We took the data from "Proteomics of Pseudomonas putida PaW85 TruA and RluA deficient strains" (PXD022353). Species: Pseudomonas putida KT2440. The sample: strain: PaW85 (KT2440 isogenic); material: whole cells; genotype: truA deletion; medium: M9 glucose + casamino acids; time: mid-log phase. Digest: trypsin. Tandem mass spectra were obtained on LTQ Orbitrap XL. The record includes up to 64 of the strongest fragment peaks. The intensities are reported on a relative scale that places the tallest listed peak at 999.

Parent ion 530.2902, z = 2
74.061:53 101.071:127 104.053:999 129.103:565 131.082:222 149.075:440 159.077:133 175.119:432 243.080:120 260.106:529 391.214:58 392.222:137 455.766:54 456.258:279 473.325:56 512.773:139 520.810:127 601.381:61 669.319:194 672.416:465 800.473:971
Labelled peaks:
101.071: immonium Q
104.053: immonium M
175.119: y1
243.080: b2-NH3
260.106: b2
392.222: y7-NH3 2+
456.258: y8-NH3 2+
473.325: y4
601.381: y5
672.416: y6
800.473: y7
Leading candidate: MQQAQGLKR
Chance of being right: 99%
Could also be: none found
Mods: none
Precursor mass error: +0.3 ppm
Matched intensity: 68%
Bond coverage: 5 of 8
From protein: L-histidine transporter HutT (hutT, Q88CZ8)
Position in protein: 1-9
Residues the ladder does not order: M1-Q2, G6-K8